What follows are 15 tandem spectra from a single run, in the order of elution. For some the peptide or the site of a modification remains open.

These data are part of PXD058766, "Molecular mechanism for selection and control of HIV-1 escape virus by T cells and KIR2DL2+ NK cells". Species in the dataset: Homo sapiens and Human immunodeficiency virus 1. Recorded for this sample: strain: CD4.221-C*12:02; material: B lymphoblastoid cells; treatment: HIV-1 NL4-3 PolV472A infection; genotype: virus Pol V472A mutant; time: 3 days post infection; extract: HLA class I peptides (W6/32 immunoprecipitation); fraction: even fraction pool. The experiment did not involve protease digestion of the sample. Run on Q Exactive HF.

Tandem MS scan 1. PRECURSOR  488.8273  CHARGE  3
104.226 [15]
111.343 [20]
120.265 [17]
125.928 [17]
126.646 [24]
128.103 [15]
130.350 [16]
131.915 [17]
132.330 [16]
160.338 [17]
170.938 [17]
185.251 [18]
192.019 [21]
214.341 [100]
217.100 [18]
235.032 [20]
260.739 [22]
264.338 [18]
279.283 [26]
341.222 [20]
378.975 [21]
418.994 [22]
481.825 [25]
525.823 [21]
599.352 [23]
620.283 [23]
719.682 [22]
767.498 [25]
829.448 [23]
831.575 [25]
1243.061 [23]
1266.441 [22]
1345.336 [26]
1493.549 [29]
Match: no reliable match

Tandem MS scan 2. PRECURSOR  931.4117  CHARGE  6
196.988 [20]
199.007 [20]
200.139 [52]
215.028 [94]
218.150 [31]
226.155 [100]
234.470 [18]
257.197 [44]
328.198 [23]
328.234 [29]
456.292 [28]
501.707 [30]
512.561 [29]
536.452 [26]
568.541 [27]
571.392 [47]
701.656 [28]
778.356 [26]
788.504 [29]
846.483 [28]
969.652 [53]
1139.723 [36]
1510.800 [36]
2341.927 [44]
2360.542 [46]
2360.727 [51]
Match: not identified

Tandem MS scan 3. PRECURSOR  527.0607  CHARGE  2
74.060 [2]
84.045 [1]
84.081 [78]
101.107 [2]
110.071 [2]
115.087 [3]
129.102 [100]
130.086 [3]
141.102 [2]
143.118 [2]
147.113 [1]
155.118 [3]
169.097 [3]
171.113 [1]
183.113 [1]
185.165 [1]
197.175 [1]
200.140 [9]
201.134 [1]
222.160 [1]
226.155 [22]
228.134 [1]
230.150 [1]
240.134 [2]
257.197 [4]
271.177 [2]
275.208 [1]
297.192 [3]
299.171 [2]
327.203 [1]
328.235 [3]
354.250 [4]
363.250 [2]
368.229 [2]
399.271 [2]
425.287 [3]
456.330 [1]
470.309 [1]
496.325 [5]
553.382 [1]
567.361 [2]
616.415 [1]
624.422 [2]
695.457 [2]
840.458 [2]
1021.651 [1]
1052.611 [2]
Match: unidentified

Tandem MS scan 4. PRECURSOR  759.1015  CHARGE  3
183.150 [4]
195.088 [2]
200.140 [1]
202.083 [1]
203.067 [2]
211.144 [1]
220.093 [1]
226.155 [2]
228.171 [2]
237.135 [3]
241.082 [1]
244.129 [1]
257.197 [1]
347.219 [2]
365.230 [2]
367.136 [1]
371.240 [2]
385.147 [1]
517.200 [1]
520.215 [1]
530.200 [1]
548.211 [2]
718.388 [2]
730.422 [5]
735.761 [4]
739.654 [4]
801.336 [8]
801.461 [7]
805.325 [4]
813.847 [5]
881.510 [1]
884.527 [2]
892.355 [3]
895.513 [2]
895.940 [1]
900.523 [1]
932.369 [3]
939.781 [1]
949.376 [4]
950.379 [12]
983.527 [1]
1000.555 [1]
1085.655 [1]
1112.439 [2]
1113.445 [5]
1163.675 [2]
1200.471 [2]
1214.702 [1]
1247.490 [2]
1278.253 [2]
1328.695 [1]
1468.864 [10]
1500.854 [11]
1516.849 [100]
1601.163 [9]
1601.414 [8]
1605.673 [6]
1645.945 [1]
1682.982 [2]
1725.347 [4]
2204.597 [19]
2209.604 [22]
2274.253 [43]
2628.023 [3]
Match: no peptide assigned

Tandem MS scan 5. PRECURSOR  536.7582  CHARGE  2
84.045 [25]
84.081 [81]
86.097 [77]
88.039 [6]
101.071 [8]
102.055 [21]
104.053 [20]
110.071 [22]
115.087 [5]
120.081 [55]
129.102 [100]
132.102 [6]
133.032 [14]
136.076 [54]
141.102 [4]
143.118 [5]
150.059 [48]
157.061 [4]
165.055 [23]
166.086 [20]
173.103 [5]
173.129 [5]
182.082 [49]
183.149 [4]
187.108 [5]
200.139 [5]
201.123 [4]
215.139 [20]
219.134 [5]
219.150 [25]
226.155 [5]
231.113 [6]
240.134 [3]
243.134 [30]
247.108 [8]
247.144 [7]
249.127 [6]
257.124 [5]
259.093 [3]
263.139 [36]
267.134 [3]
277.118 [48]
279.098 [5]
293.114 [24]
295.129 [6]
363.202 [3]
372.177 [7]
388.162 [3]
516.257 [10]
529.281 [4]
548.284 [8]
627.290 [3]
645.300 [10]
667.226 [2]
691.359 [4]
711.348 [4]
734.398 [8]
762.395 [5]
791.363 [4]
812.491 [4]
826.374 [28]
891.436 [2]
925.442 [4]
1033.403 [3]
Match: KAYGRDSEF 0.55
Peaks accounted for:
84.045 [25] (immonium E-H2O)
84.081 [81] (immonium K-NH3)
86.097 [77] (none)
88.039 [6] (immonium D)
101.071 [8] (none)
102.055 [21] (immonium E)
104.053 [20] (none)
110.071 [22] (none)
115.087 [5] (none)
120.081 [55] (immonium F)
129.102 [100] (none)
132.102 [6] (none)
133.032 [14] (none)
136.076 [54] (immonium Y)
141.102 [4] (none)
143.118 [5] (none)
150.059 [48] (none)
157.061 [4] (none)
165.055 [23] (none)
166.086 [20] (y1)
173.103 [5] (none)
173.129 [5] (none)
182.082 [49] (none)
183.149 [4] (none)
187.108 [5] (none)
200.139 [5] (b2)
201.123 [4] (none)
215.139 [20] (none)
219.134 [5] (none)
219.150 [25] (none)
226.155 [5] (none)
231.113 [6] (none)
240.134 [3] (none)
243.134 [30] (none)
247.108 [8] (none)
247.144 [7] (none)
249.127 [6] (none)
257.124 [5] (none)
259.093 [3] (none)
263.139 [36] (none)
267.134 [3] (none)
277.118 [48] (y2-H2O)
279.098 [5] (none)
293.114 [24] (none)
295.129 [6] (y2)
363.202 [3] (b3)
372.177 [7] (none)
388.162 [3] (none)
516.257 [10] (none)
529.281 [4] (none)
548.284 [8] (none)
627.290 [3] (none)
645.300 [10] (none)
667.226 [2] (none)
691.359 [4] (b6)
711.348 [4] (none)
734.398 [8] (none)
762.395 [5] (none)
791.363 [4] (none)
812.491 [4] (none)
826.374 [28] (none)
891.436 [2] (none)
925.442 [4] (none)
1033.403 [3] (none)

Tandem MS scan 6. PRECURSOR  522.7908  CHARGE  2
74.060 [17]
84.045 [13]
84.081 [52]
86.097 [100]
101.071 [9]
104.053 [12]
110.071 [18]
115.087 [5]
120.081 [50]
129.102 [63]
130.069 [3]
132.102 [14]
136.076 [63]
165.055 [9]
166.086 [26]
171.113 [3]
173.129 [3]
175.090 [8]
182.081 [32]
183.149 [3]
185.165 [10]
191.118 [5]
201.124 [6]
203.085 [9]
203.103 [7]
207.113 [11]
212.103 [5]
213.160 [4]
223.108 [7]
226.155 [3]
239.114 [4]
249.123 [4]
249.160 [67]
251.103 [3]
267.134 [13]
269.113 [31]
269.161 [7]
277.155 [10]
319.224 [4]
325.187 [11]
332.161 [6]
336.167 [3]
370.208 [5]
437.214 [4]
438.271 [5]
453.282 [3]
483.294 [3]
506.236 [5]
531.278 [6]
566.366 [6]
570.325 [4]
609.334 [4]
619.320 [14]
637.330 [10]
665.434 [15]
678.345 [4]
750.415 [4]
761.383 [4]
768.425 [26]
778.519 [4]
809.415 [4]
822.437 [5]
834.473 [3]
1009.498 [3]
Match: unknown

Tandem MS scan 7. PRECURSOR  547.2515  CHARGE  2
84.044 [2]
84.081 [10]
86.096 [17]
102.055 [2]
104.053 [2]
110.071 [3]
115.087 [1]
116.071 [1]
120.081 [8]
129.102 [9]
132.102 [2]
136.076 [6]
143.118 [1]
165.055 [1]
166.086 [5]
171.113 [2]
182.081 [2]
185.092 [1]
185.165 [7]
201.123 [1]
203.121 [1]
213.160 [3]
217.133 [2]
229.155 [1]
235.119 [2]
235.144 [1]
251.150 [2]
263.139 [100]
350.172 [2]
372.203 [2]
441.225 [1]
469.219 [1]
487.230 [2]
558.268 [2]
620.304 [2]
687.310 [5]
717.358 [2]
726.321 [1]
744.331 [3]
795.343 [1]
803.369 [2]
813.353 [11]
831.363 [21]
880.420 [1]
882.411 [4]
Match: KGWDAEGSPF 0.99
Precursor mass error: +0.8 ppm | Organism: Homo sapiens
Peaks accounted for:
84.044 [2] (immonium E-H2O)
84.081 [10] (immonium K-NH3)
86.096 [17] (none)
102.055 [2] (immonium E)
104.053 [2] (none)
110.071 [3] (none)
115.087 [1] (none)
116.071 [1] (none)
120.081 [8] (immonium F)
129.102 [9] (none)
132.102 [2] (none)
136.076 [6] (none)
143.118 [1] (none)
165.055 [1] (none)
166.086 [5] (y1)
171.113 [2] (none)
182.081 [2] (none)
185.092 [1] (int SP)
185.165 [7] (none)
201.123 [1] (none)
203.121 [1] (none)
213.160 [3] (none)
217.133 [2] (none)
229.155 [1] (none)
235.119 [2] (none)
235.144 [1] (none)
251.150 [2] (none)
263.139 [100] (y2)
350.172 [2] (y3)
372.203 [2] (b3)
441.225 [1] (none)
469.219 [1] (b4-H2O)
487.230 [2] (b4)
558.268 [2] (b5)
620.304 [2] (none)
687.310 [5] (b6)
717.358 [2] (none)
726.321 [1] (b7-H2O)
744.331 [3] (b7)
795.343 [1] (none)
803.369 [2] (a8)
813.353 [11] (b8-H2O)
831.363 [21] (b8)
880.420 [1] (none)
882.411 [4] (none)

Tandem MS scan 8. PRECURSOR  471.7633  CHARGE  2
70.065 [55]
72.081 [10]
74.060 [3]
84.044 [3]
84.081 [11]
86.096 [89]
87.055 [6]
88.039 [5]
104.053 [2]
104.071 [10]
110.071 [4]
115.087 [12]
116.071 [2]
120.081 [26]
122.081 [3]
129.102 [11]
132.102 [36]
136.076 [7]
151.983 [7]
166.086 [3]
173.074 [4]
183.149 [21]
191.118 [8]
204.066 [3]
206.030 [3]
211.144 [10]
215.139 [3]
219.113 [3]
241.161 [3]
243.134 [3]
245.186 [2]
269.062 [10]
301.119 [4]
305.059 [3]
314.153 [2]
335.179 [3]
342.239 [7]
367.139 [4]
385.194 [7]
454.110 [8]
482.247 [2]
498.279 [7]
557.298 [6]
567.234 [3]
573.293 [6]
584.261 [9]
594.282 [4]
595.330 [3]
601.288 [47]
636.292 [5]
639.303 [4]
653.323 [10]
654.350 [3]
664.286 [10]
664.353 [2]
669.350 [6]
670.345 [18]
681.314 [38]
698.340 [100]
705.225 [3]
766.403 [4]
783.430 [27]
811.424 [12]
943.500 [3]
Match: NNRICPIL 0.90
Precursor mass error: +0.4 ppm | Organism: Homo sapiens
Peaks accounted for:
70.065 [55] (immonium P)
72.081 [10] (none)
74.060 [3] (none)
84.044 [3] (none)
84.081 [11] (none)
86.096 [89] (immonium L/I)
87.055 [6] (a1)
88.039 [5] (none)
104.053 [2] (none)
104.071 [10] (none)
110.071 [4] (none)
115.087 [12] (none)
116.071 [2] (none)
120.081 [26] (none)
122.081 [3] (none)
129.102 [11] (none)
132.102 [36] (y1)
136.076 [7] (none)
151.983 [7] (none)
166.086 [3] (none)
173.074 [4] (none)
183.149 [21] (int PI-CO)
191.118 [8] (none)
204.066 [3] (none)
206.030 [3] (none)
211.144 [10] (int PI)
215.139 [3] (none)
219.113 [3] (none)
241.161 [3] (none)
243.134 [3] (none)
245.186 [2] (y2)
269.062 [10] (none)
301.119 [4] (none)
305.059 [3] (none)
314.153 [2] (int ICP)
335.179 [3] (none)
342.239 [7] (y3)
367.139 [4] (none)
385.194 [7] (b3)
454.110 [8] (none)
482.247 [2] (none)
498.279 [7] (b4)
557.298 [6] (none)
567.234 [3] (none)
573.293 [6] (a5)
584.261 [9] (b5-NH3)
594.282 [4] (none)
595.330 [3] (none)
601.288 [47] (b5)
636.292 [5] (none)
639.303 [4] (none)
653.323 [10] (none)
654.350 [3] (none)
664.286 [10] (none)
664.353 [2] (none)
669.350 [6] (none)
670.345 [18] (a6)
681.314 [38] (b6-NH3)
698.340 [100] (b6)
705.225 [3] (none)
766.403 [4] (none)
783.430 [27] (a7)
811.424 [12] (b7)
943.500 [3] (none)

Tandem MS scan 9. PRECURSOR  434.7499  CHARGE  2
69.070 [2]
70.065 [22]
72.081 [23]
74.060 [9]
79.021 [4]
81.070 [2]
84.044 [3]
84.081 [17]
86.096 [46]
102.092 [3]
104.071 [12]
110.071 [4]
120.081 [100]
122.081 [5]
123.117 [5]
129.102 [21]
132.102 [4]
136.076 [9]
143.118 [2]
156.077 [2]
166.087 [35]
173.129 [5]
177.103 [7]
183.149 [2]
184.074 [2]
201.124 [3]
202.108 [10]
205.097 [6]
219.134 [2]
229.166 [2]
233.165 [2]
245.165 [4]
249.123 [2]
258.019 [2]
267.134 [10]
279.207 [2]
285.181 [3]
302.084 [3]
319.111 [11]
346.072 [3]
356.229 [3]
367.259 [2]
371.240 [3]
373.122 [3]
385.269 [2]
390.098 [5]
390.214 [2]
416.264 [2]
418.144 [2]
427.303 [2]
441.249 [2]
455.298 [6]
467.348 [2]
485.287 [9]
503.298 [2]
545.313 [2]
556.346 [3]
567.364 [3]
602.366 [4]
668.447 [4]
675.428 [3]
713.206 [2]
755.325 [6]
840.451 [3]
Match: FGGKLVTF 0.80
Peaks accounted for:
69.070 [2] (none)
70.065 [22] (none)
72.081 [23] (immonium V)
74.060 [9] (immonium T)
79.021 [4] (none)
81.070 [2] (none)
84.044 [3] (none)
84.081 [17] (immonium K-NH3)
86.096 [46] (immonium L/I)
102.092 [3] (none)
104.071 [12] (none)
110.071 [4] (none)
120.081 [100] (immonium F)
122.081 [5] (none)
123.117 [5] (none)
129.102 [21] (none)
132.102 [4] (none)
136.076 [9] (none)
143.118 [2] (none)
156.077 [2] (none)
166.087 [35] (y1)
173.129 [5] (int VT-CO)
177.103 [7] (a2)
183.149 [2] (none)
184.074 [2] (none)
201.124 [3] (int VT)
202.108 [10] (none)
205.097 [6] (b2)
219.134 [2] (none)
229.166 [2] (none)
233.165 [2] (none)
245.165 [4] (none)
249.123 [2] (y2-H2O)
258.019 [2] (none)
267.134 [10] (y2)
279.207 [2] (none)
285.181 [3] (none)
302.084 [3] (none)
319.111 [11] (none)
346.072 [3] (none)
356.229 [3] (int GGKL)
367.259 [2] (none)
371.240 [3] (none)
373.122 [3] (none)
385.269 [2] (none)
390.098 [5] (none)
390.214 [2] (b4)
416.264 [2] (none)
418.144 [2] (none)
427.303 [2] (none)
441.249 [2] (none)
455.298 [6] (none)
467.348 [2] (none)
485.287 [9] (b5-H2O)
503.298 [2] (b5)
545.313 [2] (none)
556.346 [3] (none)
567.364 [3] (none)
602.366 [4] (b6)
668.447 [4] (none)
675.428 [3] (none)
713.206 [2] (none)
755.325 [6] (none)
840.451 [3] (none)

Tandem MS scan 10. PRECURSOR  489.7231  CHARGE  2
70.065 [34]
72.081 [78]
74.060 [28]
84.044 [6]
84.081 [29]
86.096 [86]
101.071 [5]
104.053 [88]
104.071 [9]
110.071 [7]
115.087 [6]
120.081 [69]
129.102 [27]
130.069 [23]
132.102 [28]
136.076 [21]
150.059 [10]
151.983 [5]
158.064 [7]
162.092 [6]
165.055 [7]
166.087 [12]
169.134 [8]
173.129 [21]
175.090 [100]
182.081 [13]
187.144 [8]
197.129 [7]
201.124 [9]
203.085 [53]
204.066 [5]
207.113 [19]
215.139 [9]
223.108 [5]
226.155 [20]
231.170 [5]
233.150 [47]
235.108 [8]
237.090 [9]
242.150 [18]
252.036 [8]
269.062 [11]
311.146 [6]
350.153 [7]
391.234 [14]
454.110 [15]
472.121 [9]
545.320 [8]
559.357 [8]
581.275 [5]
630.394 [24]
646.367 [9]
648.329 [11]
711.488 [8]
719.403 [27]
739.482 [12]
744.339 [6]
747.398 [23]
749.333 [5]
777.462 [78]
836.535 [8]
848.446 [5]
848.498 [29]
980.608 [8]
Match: FSYSCPKF 0.45
Peaks accounted for:
70.065 [34] (immonium P)
72.081 [78] (none)
74.060 [28] (none)
84.044 [6] (none)
84.081 [29] (immonium K-NH3)
86.096 [86] (none)
101.071 [5] (none)
104.053 [88] (none)
104.071 [9] (none)
110.071 [7] (none)
115.087 [6] (none)
120.081 [69] (immonium F)
129.102 [27] (none)
130.069 [23] (none)
132.102 [28] (none)
136.076 [21] (immonium Y)
150.059 [10] (none)
151.983 [5] (none)
158.064 [7] (none)
162.092 [6] (none)
165.055 [7] (none)
166.087 [12] (y1)
169.134 [8] (none)
173.129 [21] (none)
175.090 [100] (none)
182.081 [13] (none)
187.144 [8] (none)
197.129 [7] (none)
201.124 [9] (none)
203.085 [53] (none)
204.066 [5] (none)
207.113 [19] (a2)
215.139 [9] (none)
223.108 [5] (none)
226.155 [20] (none)
231.170 [5] (none)
233.150 [47] (none)
235.108 [8] (b2)
237.090 [9] (none)
242.150 [18] (none)
252.036 [8] (none)
269.062 [11] (none)
311.146 [6] (none)
350.153 [7] (none)
391.234 [14] (y3)
454.110 [15] (none)
472.121 [9] (none)
545.320 [8] (none)
559.357 [8] (none)
581.275 [5] (y5)
630.394 [24] (none)
646.367 [9] (none)
648.329 [11] (none)
711.488 [8] (none)
719.403 [27] (none)
739.482 [12] (none)
744.339 [6] (y6)
747.398 [23] (none)
749.333 [5] (none)
777.462 [78] (none)
836.535 [8] (none)
848.446 [5] (none)
848.498 [29] (none)
980.608 [8] (none)

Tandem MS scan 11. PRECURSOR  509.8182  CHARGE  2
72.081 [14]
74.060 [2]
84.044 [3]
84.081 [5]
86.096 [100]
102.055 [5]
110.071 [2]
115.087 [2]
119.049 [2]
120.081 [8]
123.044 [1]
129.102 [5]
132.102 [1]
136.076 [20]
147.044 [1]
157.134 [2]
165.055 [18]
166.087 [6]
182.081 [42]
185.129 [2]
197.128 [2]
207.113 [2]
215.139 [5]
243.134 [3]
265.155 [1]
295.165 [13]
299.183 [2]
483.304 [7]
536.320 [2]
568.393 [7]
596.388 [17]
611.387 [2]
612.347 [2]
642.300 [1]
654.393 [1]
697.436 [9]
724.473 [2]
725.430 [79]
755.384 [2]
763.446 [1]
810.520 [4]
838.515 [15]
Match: LAKNLAILY 0.70
Peaks accounted for:
72.081 [14] (none)
74.060 [2] (none)
84.044 [3] (none)
84.081 [5] (immonium K-NH3)
86.096 [100] (immonium L/I)
102.055 [5] (none)
110.071 [2] (none)
115.087 [2] (none)
119.049 [2] (none)
120.081 [8] (none)
123.044 [1] (none)
129.102 [5] (none)
132.102 [1] (none)
136.076 [20] (immonium Y)
147.044 [1] (none)
157.134 [2] (a2)
165.055 [18] (none)
166.087 [6] (none)
182.081 [42] (y1)
185.129 [2] (b2)
197.128 [2] (none)
207.113 [2] (none)
215.139 [5] (none)
243.134 [3] (none)
265.155 [1] (none)
295.165 [13] (y2)
299.183 [2] (none)
483.304 [7] (none)
536.320 [2] (none)
568.393 [7] (none)
596.388 [17] (none)
611.387 [2] (b6)
612.347 [2] (none)
642.300 [1] (none)
654.393 [1] (none)
697.436 [9] (none)
724.473 [2] (b7)
725.430 [79] (none)
755.384 [2] (none)
763.446 [1] (none)
810.520 [4] (none)
838.515 [15] (none)
Probable co-eluting peptide: AARIAIEIY (2+, m/z 510.30): 299.183 -> b3 | 483.304 -> b5 | 596.388 -> b6 | 725.430 -> b7 | 838.515 -> b8

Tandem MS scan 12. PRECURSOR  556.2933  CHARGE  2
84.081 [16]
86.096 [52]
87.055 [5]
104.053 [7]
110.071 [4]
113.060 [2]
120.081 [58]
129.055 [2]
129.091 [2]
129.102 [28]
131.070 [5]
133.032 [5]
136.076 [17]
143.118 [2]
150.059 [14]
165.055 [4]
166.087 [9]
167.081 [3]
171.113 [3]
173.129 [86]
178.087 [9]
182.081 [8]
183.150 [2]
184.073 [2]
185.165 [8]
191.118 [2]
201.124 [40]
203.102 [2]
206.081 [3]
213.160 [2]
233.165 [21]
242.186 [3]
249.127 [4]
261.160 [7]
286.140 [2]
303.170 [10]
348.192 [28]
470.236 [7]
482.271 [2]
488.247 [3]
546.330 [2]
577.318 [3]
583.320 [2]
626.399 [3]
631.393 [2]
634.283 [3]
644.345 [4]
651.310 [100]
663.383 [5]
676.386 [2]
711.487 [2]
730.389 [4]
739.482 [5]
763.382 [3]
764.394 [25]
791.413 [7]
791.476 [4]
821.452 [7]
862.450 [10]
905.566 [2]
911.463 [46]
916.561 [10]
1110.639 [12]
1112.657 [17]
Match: SLFLPRTDY 0.85
Precursor mass error: +1.0 ppm | Organism: Homo sapiens
Peaks accounted for:
84.081 [16] (none)
86.096 [52] (immonium L/I)
87.055 [5] (none)
104.053 [7] (none)
110.071 [4] (none)
113.060 [2] (none)
120.081 [58] (immonium F)
129.055 [2] (none)
129.091 [2] (none)
129.102 [28] (none)
131.070 [5] (none)
133.032 [5] (none)
136.076 [17] (immonium Y)
143.118 [2] (none)
150.059 [14] (none)
165.055 [4] (none)
166.087 [9] (none)
167.081 [3] (none)
171.113 [3] (none)
173.129 [86] (a2)
178.087 [9] (none)
182.081 [8] (y1)
183.150 [2] (none)
184.073 [2] (none)
185.165 [8] (none)
191.118 [2] (none)
201.124 [40] (b2)
203.102 [2] (none)
206.081 [3] (none)
213.160 [2] (none)
233.165 [21] (int LF-CO)
242.186 [3] (none)
249.127 [4] (none)
261.160 [7] (int LF)
286.140 [2] (none)
303.170 [10] (none)
348.192 [28] (b3)
470.236 [7] (int PRTD)
482.271 [2] (none)
488.247 [3] (none)
546.330 [2] (none)
577.318 [3] (none)
583.320 [2] (none)
626.399 [3] (none)
631.393 [2] (none)
634.283 [3] (y5-NH3)
644.345 [4] (none)
651.310 [100] (y5)
663.383 [5] (none)
676.386 [2] (none)
711.487 [2] (none)
730.389 [4] (none)
739.482 [5] (none)
763.382 [3] (none)
764.394 [25] (y6)
791.413 [7] (none)
791.476 [4] (none)
821.452 [7] (none)
862.450 [10] (none)
905.566 [2] (none)
911.463 [46] (y7)
916.561 [10] (none)
1110.639 [12] (none)
1112.657 [17] (none)

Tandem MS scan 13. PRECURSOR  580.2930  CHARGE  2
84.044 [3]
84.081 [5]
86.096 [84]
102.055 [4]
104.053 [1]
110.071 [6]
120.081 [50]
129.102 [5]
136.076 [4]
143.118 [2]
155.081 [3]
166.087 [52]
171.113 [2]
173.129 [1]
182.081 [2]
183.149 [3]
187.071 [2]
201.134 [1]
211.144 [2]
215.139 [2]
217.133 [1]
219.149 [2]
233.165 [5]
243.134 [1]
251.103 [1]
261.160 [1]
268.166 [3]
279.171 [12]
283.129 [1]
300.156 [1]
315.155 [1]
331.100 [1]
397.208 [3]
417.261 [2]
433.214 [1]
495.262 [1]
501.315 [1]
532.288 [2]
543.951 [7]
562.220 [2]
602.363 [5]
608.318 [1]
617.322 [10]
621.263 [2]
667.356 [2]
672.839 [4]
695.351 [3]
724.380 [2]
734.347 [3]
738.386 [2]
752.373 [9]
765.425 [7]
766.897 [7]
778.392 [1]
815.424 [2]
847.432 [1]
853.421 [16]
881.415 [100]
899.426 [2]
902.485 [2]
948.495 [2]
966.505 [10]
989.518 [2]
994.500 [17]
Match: FIRDYGEIF 0.95
Precursor mass error: +0.4 ppm | Organism: Homo sapiens
Peaks accounted for:
84.044 [3] (immonium E-H2O)
84.081 [5] (none)
86.096 [84] (immonium L/I)
102.055 [4] (immonium E)
104.053 [1] (none)
110.071 [6] (none)
120.081 [50] (immonium F)
129.102 [5] (none)
136.076 [4] (immonium Y)
143.118 [2] (none)
155.081 [3] (none)
166.087 [52] (y1)
171.113 [2] (none)
173.129 [1] (none)
182.081 [2] (none)
183.149 [3] (none)
187.071 [2] (int GE)
201.134 [1] (none)
211.144 [2] (none)
215.139 [2] (int EI-CO)
217.133 [1] (none)
219.149 [2] (none)
233.165 [5] (a2)
243.134 [1] (int EI)
251.103 [1] (none)
261.160 [1] (b2)
268.166 [3] (none)
279.171 [12] (y2)
283.129 [1] (none)
300.156 [1] (int GEI)
315.155 [1] (none)
331.100 [1] (none)
397.208 [3] (none)
417.261 [2] (b3)
433.214 [1] (none)
495.262 [1] (none)
501.315 [1] (none)
532.288 [2] (b4)
543.951 [7] (none)
562.220 [2] (none)
602.363 [5] (none)
608.318 [1] (none)
617.322 [10] (none)
621.263 [2] (none)
667.356 [2] (a5)
672.839 [4] (none)
695.351 [3] (b5)
724.380 [2] (a6)
734.347 [3] (none)
738.386 [2] (none)
752.373 [9] (b6)
765.425 [7] (none)
766.897 [7] (none)
778.392 [1] (none)
815.424 [2] (none)
847.432 [1] (none)
853.421 [16] (a7)
881.415 [100] (b7)
899.426 [2] (y7)
902.485 [2] (none)
948.495 [2] (none)
966.505 [10] (a8)
989.518 [2] (none)
994.500 [17] (b8)

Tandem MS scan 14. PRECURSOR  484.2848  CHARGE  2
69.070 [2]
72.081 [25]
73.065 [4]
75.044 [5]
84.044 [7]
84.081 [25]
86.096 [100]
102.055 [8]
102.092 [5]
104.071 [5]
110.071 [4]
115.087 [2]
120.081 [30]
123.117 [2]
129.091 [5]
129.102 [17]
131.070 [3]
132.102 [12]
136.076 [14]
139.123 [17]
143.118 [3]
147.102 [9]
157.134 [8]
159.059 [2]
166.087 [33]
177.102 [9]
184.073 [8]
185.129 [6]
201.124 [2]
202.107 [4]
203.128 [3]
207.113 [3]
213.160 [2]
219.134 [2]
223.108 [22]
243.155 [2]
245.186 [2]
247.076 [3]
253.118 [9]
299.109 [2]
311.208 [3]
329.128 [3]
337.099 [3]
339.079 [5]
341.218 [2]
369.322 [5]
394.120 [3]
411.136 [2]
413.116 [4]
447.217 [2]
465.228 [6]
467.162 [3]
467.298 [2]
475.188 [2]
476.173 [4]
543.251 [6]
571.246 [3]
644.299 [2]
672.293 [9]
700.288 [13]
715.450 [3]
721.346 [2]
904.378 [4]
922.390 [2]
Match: no reliable match

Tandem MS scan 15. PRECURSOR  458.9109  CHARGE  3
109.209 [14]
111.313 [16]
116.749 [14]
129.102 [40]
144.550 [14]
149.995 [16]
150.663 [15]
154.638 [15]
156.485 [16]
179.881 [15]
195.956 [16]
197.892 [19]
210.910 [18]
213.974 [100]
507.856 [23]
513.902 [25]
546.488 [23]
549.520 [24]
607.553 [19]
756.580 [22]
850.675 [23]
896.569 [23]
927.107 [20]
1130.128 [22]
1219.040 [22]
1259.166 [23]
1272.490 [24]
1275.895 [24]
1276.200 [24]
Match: no peptide assigned